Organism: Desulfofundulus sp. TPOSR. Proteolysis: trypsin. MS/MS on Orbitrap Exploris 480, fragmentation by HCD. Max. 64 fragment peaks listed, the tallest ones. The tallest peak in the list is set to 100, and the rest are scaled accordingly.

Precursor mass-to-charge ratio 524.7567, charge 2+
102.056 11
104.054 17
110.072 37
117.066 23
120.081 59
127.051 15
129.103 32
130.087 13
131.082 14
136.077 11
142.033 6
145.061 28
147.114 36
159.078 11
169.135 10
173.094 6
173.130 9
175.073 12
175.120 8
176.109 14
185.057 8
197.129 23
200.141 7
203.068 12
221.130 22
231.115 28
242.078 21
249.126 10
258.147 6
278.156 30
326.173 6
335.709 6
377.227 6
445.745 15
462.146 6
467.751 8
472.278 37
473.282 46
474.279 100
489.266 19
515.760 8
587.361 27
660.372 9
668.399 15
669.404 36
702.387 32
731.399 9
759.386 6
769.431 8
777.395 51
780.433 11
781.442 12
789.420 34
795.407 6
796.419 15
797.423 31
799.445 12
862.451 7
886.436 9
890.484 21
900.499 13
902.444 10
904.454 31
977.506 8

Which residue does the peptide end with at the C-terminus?
Lysine, i.e. K.

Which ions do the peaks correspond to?
y1 147.114
y2 278.156
y3 377.227
y4 474.279
y5 587.361
y6 702.387
y7 789.420
y8 904.454
b2 145.061
b5 462.146
y1-H2O 129.103
y1-NH3 130.087
y8-H2O 886.436
b2-H2O 127.051
b3-H2O 242.078
a2 117.066
prec-H2O^2 515.760
internal DLP 326.173
imm M 104.054

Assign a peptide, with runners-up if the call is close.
{"GSDSDLPVMK": "99%"}